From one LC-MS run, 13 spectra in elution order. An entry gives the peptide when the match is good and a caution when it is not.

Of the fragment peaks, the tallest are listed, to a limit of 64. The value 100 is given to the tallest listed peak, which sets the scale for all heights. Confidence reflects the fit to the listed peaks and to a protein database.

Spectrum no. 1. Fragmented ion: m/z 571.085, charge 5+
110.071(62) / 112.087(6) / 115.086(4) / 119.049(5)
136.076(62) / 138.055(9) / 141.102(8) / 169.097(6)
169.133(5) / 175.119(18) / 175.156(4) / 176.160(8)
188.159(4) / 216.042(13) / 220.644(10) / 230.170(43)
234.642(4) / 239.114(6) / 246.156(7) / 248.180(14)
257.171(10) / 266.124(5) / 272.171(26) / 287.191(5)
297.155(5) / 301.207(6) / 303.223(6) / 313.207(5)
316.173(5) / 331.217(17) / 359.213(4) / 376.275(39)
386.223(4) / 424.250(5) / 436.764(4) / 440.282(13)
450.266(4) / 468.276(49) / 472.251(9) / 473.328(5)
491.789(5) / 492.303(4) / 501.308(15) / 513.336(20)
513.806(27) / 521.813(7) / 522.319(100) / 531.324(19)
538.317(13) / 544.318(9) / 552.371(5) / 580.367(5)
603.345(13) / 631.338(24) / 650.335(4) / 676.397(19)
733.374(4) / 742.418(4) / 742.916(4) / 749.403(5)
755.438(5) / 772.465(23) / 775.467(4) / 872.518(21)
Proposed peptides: {"(+229.16)-THYPAQQGEY(+79.97)QTHQPVYHK(+229.16) with an M+1 precursor": 0.55, "(+229.16)-THYPAQQGEYQT(+79.97)HQPVYHK(+229.16) with an M+1 precursor": 0.30, "another sequence or form": 0.15}
The site of the modification is ambiguous.
Identified fragments (top candidate): 376.275 [y_1], 513.336 [y_2], 257.171 [y_2++], 676.397 [y_3], 775.467 [y_4], 872.518 [y_5], 436.764 [y_5++], 331.217 [b_1], 468.276 [b_2], 234.642 [b_2++], 631.338 [b_3], 316.173 [b_3++], 450.266 [b_2-H2O], 303.223 [a_1], 440.282 [a_2], 603.345 [a_3], 141.102 [PA-CO internal], 169.097 [PA internal], 239.114 [TH internal], 266.124 [HQ internal], 297.155 [PAQ internal], 110.071 [imm. H], 136.076 [imm. Y], 216.042 [imm. Y(ph)], 230.170 [whole tag]

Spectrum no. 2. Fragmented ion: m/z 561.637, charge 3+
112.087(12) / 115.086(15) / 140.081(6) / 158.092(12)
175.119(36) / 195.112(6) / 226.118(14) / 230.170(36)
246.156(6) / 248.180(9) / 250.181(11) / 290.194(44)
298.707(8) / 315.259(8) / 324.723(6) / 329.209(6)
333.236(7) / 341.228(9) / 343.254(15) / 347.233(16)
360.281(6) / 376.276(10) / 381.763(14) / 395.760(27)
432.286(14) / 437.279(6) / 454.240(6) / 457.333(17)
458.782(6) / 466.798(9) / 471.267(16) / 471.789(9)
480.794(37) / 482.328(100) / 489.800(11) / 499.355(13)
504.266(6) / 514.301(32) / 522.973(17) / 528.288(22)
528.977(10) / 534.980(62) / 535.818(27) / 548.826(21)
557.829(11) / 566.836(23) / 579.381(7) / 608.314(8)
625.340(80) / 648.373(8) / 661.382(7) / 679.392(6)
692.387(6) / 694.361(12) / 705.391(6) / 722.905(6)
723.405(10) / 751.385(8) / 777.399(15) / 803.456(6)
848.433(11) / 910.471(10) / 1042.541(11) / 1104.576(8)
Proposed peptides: {"(+229.16)-LRPPPTS(+79.97)PGPQAR": 0.90, "(+229.16)-LRPPPT(+79.97)SPGPQAR": 0.05}
The site of the modification is ambiguous.
Calculated monoisotopic mass: 1681.8868 Da
Identified fragments (top candidate): 175.119 [y_1], 246.156 [y_2], 471.267 [y_4], 528.288 [y_5], 625.340 [y_6], 343.254 [b_1], 499.355 [b_2], 250.181 [b_2++], 298.707 [b_3++], 347.233 [b_4++], 395.760 [b_5++], 158.092 [y_1-NH3], 454.240 [y_4-NH3], 608.314 [y_6-NH3], 694.361 [y_7-H3PO4], 482.328 [b_2-NH3], 579.381 [b_3-NH3], 290.194 [b_3-NH3++], 437.279 [b_6-H2O++], 480.794 [b_7-H3PO4++], 557.829 [b_9-H3PO4++], 315.259 [a_1], 528.977 [prec-H3PO4+++], 195.112 [PP internal], 226.118 [PQ internal], 112.087 [imm. R-NH3], 230.170 [whole tag]

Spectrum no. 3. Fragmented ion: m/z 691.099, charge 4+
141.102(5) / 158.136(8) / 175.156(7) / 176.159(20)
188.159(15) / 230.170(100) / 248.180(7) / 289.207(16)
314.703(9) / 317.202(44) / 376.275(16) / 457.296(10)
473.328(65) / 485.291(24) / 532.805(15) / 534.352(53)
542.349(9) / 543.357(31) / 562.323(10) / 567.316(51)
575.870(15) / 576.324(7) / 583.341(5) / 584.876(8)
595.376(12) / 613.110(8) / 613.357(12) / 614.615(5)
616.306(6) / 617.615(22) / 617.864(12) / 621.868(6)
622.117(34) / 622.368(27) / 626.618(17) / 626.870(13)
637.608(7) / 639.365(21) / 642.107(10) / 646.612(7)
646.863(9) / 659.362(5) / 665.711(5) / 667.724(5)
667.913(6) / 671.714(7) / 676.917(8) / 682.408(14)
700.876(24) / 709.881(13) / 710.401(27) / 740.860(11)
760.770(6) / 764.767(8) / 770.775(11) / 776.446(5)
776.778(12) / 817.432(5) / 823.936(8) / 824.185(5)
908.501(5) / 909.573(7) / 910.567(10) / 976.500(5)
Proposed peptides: {"(+229.16)-SPAPGAPTRS(+79.97)PST(+79.97)PAK(+229.16)S(+79.97)PK(+229.16)": 0.55, "(+229.16)-SPAPGAPTRS(+79.97)PS(+79.97)TPAK(+229.16)S(+79.97)PK(+229.16)": 0.40}
The site of the modification is ambiguous.
Identified fragments (top candidate): 376.275 [y_1], 473.328 [y_2], 583.341 [y_6++], 317.202 [b_1], 485.291 [b_3], 639.365 [b_5], 710.401 [b_6], 908.501 [b_8], 532.805 [b_9++], 616.306 [b_10++], 542.349 [y_3-H3PO4], 534.352 [y_6-H3PO4++], 567.316 [b_10-H3PO4++], 659.362 [b_12-H3PO4++], 289.207 [a_1], 457.296 [a_3], 682.408 [a_6], 230.170 [whole tag]

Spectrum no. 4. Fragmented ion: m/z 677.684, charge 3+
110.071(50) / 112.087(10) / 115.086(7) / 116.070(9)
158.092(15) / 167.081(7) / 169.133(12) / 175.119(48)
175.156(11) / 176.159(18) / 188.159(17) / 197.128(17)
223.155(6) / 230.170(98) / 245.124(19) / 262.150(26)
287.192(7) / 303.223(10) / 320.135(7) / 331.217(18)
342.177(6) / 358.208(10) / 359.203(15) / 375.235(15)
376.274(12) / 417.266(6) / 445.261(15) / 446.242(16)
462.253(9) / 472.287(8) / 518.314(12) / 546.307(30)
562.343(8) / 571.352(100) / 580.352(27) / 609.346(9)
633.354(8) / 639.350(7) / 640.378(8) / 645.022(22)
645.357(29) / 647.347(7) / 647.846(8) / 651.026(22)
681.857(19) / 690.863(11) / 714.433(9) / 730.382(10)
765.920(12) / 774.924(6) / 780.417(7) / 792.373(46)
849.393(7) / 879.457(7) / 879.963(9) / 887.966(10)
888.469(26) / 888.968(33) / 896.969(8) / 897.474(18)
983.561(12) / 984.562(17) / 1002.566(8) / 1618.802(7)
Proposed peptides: {"(+229.16)-TNTMN(+0.98)GS(+79.97)K(+229.16)SPVISR": 0.85, "another sequence or form": 0.15}
Calculated monoisotopic mass: 2030.0273 Da
Identified fragments: 175.119 [y_1], 262.150 [y_2], 375.235 [y_3], 571.352 [y_5], 331.217 [b_1], 445.261 [b_2], 546.307 [b_3], 792.373 [b_5], 849.393 [b_6], 158.092 [y_1-NH3], 245.124 [y_2-NH3], 358.208 [y_3-NH3], 640.378 [y_6-H2O], 681.857 [b_9-H3PO4++], 730.382 [b_10-H3PO4++], 303.223 [a_1], 417.266 [a_2], 518.314 [a_3], 645.022 [prec-H3PO4+++], 169.133 [PV-CO internal], 197.128 [PV internal], 112.087 [imm. R-NH3], 230.170 [whole tag], 645.357 [prec-H3PO4+++ iso1]

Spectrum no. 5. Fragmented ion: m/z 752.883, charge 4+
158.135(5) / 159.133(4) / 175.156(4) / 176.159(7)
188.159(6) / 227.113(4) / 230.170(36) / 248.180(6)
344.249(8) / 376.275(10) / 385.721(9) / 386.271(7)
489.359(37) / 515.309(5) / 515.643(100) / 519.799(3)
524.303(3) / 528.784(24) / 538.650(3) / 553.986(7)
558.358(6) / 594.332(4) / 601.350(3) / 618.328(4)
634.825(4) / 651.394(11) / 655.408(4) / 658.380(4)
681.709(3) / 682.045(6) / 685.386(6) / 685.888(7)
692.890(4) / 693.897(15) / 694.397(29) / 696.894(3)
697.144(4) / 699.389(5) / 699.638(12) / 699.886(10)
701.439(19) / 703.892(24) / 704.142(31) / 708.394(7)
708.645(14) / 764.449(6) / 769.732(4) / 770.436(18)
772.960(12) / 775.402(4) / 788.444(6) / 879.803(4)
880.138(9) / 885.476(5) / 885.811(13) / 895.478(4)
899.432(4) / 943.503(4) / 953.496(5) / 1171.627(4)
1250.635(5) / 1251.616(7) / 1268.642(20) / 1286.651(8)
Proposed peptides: {"(+229.16)-RTVSDNS(+79.97)LS(+79.97)N(+0.98)SRGEGK(+229.16)PDLK(+229.16)": 0.15, "(+229.16)-RTVS(+79.97)DNSLSNS(+79.97)RGEGK(+229.16)PDLK(+229.16) with an M+1 precursor": 0.15, "(+229.16)-RTVSDNS(+79.97)LSNS(+79.97)RGEGK(+229.16)PDLK(+229.16) with an M+1 precursor": 0.10, "(+229.16)-RT(+79.97)VSDNSLSNS(+79.97)RGEGK(+229.16)PDLK(+229.16) with an M+1 precursor": 0.10, "another sequence or form": 0.50}
Identified fragments (top candidate): 376.275 [y_1], 489.359 [y_2], 701.439 [y_4], 558.358 [y_6++], 651.394 [y_8++], 772.960 [y_10++], 515.643 [y_10+++], 553.986 [y_11+++], 386.271 [b_1], 788.444 [b_5], 764.449 [y_10-NH3++], 655.408 [b_4-H2O], 770.436 [b_5-H2O], 385.721 [b_5-H2O++], 601.350 [GEGK(+229.16) internal], 230.170 [whole tag]

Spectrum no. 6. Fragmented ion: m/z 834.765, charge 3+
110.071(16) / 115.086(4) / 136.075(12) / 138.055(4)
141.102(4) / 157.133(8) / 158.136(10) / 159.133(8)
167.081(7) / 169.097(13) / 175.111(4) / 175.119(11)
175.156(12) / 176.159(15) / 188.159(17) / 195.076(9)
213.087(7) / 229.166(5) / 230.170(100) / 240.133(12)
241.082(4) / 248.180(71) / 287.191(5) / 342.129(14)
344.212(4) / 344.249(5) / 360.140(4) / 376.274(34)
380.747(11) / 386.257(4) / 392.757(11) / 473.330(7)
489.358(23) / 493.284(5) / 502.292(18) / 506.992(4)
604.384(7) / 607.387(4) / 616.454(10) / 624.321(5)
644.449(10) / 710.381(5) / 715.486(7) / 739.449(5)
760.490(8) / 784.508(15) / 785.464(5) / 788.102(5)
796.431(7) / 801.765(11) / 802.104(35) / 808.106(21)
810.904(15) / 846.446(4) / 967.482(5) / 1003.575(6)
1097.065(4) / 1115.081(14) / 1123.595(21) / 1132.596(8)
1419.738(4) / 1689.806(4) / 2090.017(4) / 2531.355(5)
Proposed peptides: {"(+229.16)-GK(+229.16)AS(+79.97)PFEEDQN(+0.98)RDLK(+229.16)": 0.80, "(+229.16)-GK(+229.16)AS(+79.97)PFEEDQ(+0.98)NRDLK(+229.16)": 0.05}
Identified fragments (top candidate): 376.274 [y_1], 489.358 [y_2], 604.384 [y_3], 760.490 [y_4], 380.747 [y_4++], 1003.575 [y_6], 502.292 [y_6++], 624.321 [y_8++], 810.904 [y_11++], 287.191 [b_1], 644.449 [b_2], 715.486 [b_3], 493.284 [y_6-H2O++], 784.508 [b_4-H3PO4], 392.757 [b_4-H3PO4++], 616.454 [a_2], 802.104 [prec-H3PO4+++], 230.170 [whole tag]

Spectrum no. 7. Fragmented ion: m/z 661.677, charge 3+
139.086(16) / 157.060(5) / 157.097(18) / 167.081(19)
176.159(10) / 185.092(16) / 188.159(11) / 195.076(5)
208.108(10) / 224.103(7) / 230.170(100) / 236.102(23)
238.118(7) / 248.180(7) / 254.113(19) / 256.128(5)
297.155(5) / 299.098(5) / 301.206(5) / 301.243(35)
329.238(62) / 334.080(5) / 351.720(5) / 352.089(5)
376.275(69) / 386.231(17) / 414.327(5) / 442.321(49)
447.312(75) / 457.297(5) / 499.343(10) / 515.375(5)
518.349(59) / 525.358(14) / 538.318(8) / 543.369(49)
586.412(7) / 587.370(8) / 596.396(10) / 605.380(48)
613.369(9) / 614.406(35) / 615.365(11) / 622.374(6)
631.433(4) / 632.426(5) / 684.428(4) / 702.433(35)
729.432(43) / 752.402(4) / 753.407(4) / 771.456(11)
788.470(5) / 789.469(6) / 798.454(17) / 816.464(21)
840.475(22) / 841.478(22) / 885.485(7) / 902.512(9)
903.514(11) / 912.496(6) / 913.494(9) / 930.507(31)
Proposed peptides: {"(+229.16)-VLTAN(+0.98)S(+79.97)NPSSPSAAK(+229.16)": 0.90}
Calculated monoisotopic mass: 1982.0127 Da
Identified fragments: 376.275 [y_1], 447.312 [y_2], 518.349 [y_3], 605.380 [y_4], 702.433 [y_5], 351.720 [y_5++], 789.469 [y_6], 329.238 [b_1], 442.321 [b_2], 543.369 [b_3], 614.406 [b_4], 729.432 [b_5], 587.370 [y_4-H2O], 684.428 [y_5-H2O], 771.456 [y_6-H2O], 386.231 [y_6-H2O++], 525.358 [b_3-H2O], 596.396 [b_4-H2O], 798.454 [b_6-H3PO4], 912.496 [b_7-H3PO4], 301.243 [a_1], 414.327 [a_2], 515.375 [a_3], 586.412 [a_4], 157.097 [PS-CO internal], 167.081 [PS-H2O internal], 185.092 [PS internal], 238.118 [PSA-H2O internal], 256.128 [PSA internal], 230.170 [whole tag]

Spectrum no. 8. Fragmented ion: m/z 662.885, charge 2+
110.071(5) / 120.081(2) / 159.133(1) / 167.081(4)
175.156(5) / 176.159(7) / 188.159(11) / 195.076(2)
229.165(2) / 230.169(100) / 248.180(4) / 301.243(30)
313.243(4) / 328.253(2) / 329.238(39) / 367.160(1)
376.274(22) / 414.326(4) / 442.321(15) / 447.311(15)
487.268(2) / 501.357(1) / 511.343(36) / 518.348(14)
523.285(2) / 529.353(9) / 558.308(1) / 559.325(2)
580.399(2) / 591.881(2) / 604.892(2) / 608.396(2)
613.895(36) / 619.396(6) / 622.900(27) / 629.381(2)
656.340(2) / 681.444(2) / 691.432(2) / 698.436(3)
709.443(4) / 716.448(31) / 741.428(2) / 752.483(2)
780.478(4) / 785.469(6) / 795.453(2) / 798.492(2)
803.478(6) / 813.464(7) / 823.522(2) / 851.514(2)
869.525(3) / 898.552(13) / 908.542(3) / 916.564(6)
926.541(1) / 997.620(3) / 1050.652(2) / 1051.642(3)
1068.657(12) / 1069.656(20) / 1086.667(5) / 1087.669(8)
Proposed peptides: {"(+229.16)-VLS(+79.97)PTAAK(+229.16)": 0.99}
Calculated monoisotopic mass: 1323.7569 Da
Identified fragments: 376.274 [y_1], 447.311 [y_2], 518.348 [y_3], 619.396 [y_4], 716.448 [y_5], 329.238 [b_1], 442.321 [b_2], 698.436 [y_5-H2O], 785.469 [y_6-H3PO4], 898.552 [y_7-H3PO4], 511.343 [b_3-H3PO4], 608.396 [b_4-H3PO4], 709.443 [b_5-H3PO4], 780.478 [b_6-H3PO4], 851.514 [b_7-H3PO4], 301.243 [a_1], 414.326 [a_2], 613.895 [prec-H3PO4++], 230.169 [whole tag]

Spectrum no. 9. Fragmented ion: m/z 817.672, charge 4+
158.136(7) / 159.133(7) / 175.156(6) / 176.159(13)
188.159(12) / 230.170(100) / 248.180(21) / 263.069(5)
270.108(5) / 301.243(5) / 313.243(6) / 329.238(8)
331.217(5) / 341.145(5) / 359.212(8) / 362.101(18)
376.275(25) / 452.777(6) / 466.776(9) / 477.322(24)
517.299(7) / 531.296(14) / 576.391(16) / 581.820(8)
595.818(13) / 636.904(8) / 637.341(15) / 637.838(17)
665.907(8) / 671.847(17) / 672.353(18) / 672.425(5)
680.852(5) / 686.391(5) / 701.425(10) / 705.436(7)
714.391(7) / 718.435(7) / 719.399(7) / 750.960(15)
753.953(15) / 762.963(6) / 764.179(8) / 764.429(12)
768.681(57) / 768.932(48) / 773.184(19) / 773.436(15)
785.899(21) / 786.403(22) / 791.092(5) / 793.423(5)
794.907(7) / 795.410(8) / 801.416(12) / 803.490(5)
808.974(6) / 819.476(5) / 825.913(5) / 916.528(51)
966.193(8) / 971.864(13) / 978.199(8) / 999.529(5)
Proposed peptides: {"(+229.16)-ESK(+229.16)EEET(+79.97)S(+79.97)IDVAGK(+229.16)PNEVTK(+229.16) with an M+1 precursor": 0.99}
Calculated monoisotopic mass: 3265.6543 Da
Identified fragments: 376.275 [y_1], 477.322 [y_2], 576.391 [y_3], 705.436 [y_4], 819.476 [y_5], 916.528 [y_6], 665.907 [y_8++], 701.425 [y_9++], 750.960 [y_10++], 359.212 [b_1], 466.776 [b_4++], 531.296 [b_5++], 595.818 [b_6++], 637.341 [b_7-H3PO4++], 331.217 [a_1], 341.145 [PNE internal], 230.170 [whole tag], 637.838 [b_7-H3PO4++ iso1]

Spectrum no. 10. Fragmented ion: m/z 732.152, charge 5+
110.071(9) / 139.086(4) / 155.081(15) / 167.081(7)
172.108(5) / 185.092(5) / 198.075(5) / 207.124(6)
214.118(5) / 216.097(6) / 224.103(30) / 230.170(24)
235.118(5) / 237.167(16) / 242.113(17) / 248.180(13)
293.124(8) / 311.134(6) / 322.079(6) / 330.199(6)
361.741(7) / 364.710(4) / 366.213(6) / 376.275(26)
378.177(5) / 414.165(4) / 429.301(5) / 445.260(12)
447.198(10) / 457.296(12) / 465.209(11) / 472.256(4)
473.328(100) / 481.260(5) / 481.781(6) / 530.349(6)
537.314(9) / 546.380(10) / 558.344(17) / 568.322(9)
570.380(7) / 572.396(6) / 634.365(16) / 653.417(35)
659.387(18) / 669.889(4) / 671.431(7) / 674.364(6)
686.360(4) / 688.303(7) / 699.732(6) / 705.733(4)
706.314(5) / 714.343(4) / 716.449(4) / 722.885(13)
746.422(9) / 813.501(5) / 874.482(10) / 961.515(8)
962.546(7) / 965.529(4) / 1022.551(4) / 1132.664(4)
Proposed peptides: none found

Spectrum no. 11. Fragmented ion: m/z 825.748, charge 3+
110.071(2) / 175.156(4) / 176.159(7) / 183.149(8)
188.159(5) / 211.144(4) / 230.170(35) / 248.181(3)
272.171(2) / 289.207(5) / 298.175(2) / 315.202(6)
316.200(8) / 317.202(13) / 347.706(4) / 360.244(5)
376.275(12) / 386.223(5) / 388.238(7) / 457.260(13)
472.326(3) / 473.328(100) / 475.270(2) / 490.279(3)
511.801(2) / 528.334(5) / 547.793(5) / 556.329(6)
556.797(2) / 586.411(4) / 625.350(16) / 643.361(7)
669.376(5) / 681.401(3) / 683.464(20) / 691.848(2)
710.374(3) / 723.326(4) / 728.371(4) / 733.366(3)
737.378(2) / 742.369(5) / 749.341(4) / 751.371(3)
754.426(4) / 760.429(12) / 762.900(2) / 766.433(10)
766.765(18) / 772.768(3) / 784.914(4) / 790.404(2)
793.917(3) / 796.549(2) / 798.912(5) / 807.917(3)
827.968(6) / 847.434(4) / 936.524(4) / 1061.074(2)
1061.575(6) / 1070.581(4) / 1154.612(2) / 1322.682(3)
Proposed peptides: {"(+229.16)-SASVS(+79.97)PTRNSSNT(+79.97)LPIPK(+229.16) with an M+1 precursor": 0.25, "(+229.16)-SAS(+79.97)VSPTRNSSNT(+79.97)LPIPK(+229.16) with an M+1 precursor": 0.15, "(+229.16)-SASVS(+79.97)PTRNS(+79.97)SNTLPIPK(+229.16) with an M+1 precursor": 0.10, "(+229.16)-SASVS(+79.97)PTRNSS(+79.97)NTLPIPK(+229.16) with an M+1 precursor": 0.10, "another sequence or form": 0.40}
The site of the modification is ambiguous.
Identified fragments (top candidate): 376.275 [y_1], 473.328 [y_2], 586.411 [y_3], 683.464 [y_4], 796.549 [y_5], 317.202 [b_1], 388.238 [b_2], 475.270 [b_3], 749.341 [b_12++], 457.260 [b_3-H2O], 556.329 [b_4-H2O], 643.361 [b_5-H3PO4], 723.326 [b_5-H2O], 289.207 [a_1], 360.244 [a_2], 183.149 [LP-CO internal], 211.144 [LP internal], 230.170 [whole tag]

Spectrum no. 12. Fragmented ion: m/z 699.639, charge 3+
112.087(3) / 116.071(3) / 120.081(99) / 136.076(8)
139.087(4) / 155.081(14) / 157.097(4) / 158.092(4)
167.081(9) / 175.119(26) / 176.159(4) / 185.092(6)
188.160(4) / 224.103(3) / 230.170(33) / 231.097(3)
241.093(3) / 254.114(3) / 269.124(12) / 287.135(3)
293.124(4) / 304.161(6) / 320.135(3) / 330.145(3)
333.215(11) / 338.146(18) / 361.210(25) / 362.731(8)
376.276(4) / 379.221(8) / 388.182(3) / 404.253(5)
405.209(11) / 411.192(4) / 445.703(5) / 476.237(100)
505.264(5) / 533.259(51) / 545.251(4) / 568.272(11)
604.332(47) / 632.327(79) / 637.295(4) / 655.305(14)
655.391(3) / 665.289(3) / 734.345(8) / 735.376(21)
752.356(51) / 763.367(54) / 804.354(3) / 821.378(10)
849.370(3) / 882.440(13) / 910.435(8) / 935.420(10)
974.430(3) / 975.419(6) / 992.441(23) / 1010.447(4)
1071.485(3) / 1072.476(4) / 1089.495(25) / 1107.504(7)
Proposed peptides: {"(+229.16)-MN(+0.98)GVMFPGNS(+79.97)PSYTER": 0.90}
Calculated monoisotopic mass: 2095.8947 Da
Identified fragments: 175.119 [y_1], 304.161 [y_2], 405.209 [y_3], 568.272 [y_4], 655.305 [y_5], 752.356 [y_6], 361.210 [b_1], 476.237 [b_2], 533.259 [b_3], 632.327 [b_4], 763.367 [b_5], 910.435 [b_6], 158.092 [y_1-NH3], 287.135 [y_2-NH3], 388.182 [y_3-NH3], 637.295 [y_5-H2O], 734.345 [y_6-H2O], 821.378 [y_7-H3PO4], 411.192 [y_7-H3PO4++], 935.420 [y_8-H3PO4], 992.441 [y_9-H3PO4], 1089.495 [y_10-H3PO4], 545.251 [y_10-H3PO4++], 333.215 [a_1], 505.264 [a_3], 604.332 [a_4], 735.376 [a_5], 882.440 [a_6], 155.081 [PG internal], 157.097 [GV internal], 167.081 [PS-H2O internal], 185.092 [PS internal], 231.097 [TE internal], 269.124 [PGN internal], 112.087 [imm. R-NH3], 120.081 [imm. F], 136.076 [imm. Y], 230.170 [whole tag]

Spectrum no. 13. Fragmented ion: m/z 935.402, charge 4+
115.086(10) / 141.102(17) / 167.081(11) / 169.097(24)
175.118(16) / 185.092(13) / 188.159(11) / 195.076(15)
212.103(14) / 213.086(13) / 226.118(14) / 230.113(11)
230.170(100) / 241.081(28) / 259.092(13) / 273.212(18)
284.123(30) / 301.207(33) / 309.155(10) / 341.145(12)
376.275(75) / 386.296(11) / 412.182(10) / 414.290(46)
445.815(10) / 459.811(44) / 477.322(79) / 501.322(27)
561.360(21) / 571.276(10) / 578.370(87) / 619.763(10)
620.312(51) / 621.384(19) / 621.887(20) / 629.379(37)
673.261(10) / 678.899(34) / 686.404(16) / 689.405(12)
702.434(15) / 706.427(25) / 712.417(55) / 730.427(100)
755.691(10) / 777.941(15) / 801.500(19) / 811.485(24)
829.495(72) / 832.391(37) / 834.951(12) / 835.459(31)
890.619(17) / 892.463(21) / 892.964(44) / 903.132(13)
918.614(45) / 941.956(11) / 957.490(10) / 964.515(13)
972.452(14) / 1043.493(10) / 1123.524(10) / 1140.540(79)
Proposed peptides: {"(+229.16)-ALFK(+229.16)PPEDS(+79.97)QDDES(+79.97)DS(+79.97)DAEEEQTTK(+229.16)": 0.95}
Calculated monoisotopic mass: 3737.5768 Da
Identified fragments: 376.275 [y_1], 477.322 [y_2], 578.370 [y_3], 706.427 [y_4], 964.515 [y_6], 301.207 [b_1], 414.290 [b_2], 561.360 [b_3], 918.614 [b_4], 459.811 [b_4++], 621.384 [b_7++], 678.899 [b_8++], 689.405 [y_4-NH3], 834.951 [b_11-H3PO4++], 892.463 [b_12-H3PO4++], 273.212 [a_1], 386.296 [a_2], 890.619 [a_4], 230.170 [whole tag], 621.887 [b_7++ iso1]

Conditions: The sample comes from Homo sapiens. Phosphoproteomics of three human biliary tract cancer cell lines treated briefly with the LAT1 inhibitor JPH203 versus untreated controls. Cells were treated for 15 or 30 minutes to find immediate phosphorylation signaling changes. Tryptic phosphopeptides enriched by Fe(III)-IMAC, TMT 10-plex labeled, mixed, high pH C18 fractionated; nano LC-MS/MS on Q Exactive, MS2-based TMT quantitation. Conditions of this sample: material: biliary tract cancer cells; strain: KKU-213; time: 30 min; extract: Fe(III)-IMAC phosphopeptide enrichment. The digestion used trypsin. Measured on Q Exactive.